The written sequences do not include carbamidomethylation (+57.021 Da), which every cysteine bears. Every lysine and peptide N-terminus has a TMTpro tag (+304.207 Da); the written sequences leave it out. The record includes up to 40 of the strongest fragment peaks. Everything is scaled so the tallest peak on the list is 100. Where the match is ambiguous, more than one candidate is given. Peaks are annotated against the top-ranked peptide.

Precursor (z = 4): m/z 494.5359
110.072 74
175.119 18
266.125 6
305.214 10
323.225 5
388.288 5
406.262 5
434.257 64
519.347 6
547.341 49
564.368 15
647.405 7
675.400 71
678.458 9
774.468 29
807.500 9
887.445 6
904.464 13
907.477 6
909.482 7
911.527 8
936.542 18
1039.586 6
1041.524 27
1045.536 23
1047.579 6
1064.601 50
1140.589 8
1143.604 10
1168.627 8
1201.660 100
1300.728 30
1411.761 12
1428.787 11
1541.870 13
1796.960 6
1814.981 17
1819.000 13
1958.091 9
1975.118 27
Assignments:
| m/z | ion |
|---|---|
| 175.119 | y1 |
| 678.458 | y3 |
| 807.500 | y4 |
| 936.542 | y5 |
| 1064.601 | y6 |
| 1201.660 | y7 |
| 1300.728 | y8 |
| 1428.787 | y9 |
| 1541.870 | y10 |
| 434.257 | b1 |
| 547.341 | b2 |
| 675.400 | b3 |
| 774.468 | b4 |
| 911.527 | b5 |
| 1039.586 | b6 |
| 1168.627 | b7 |
| 1047.579 | y6-NH3 |
| 1411.761 | y9-NH3 |
| 406.262 | a1 |
| 519.347 | a2 |
| 647.405 | a3 |
| 1975.118 | prec |
| 266.125 | internal-HQ |
| 110.072 | immonium H |
| 305.214 | intact tag |
Match: ELQVHQEEAKR (99%)
Mass error: +0.1 ppm
Share of listed intensity explained: 79%
Taxon: Python bivittatus

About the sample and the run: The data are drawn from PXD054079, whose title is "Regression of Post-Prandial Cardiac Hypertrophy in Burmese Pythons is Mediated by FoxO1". Species sampled: Python bivittatus. Digestion enzyme: trypsin. Measured on Q Exactive HF-X. Peaks come from MaxQuant's processed lists, in which most multiply charged fragments are given as 1+.